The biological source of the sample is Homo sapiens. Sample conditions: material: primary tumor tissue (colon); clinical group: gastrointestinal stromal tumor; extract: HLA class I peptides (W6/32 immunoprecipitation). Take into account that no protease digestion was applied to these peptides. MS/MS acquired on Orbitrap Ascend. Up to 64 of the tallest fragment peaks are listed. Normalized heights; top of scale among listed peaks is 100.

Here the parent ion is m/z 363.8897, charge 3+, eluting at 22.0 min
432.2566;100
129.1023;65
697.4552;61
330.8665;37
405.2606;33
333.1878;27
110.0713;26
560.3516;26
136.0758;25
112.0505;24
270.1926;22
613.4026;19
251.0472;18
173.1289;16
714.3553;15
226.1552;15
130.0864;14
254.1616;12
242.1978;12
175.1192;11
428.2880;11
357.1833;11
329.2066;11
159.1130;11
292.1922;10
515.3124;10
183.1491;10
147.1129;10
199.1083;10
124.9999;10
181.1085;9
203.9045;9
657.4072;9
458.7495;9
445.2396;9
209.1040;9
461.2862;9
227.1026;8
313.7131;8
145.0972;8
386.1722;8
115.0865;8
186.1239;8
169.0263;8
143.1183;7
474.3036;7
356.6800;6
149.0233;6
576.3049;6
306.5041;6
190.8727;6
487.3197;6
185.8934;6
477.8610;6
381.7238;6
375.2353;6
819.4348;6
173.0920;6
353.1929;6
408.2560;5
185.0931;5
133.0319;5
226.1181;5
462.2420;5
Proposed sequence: RIYPKGTRV
Confidence: 99%
Formula: C49H84N16O12 | Matched intensity: 26% | Cleavages seen: 5 of 8 | Neutral mass: 1088.647 Da | Order not shown by the fragments: R1-I2, T7-V9
Assignments:
136.08: Imm-Y
242.20: a2
270.19: b2
329.21: y6++
375.24: y3
405.26: a3
432.26: y4
560.35: y5
657.41: y6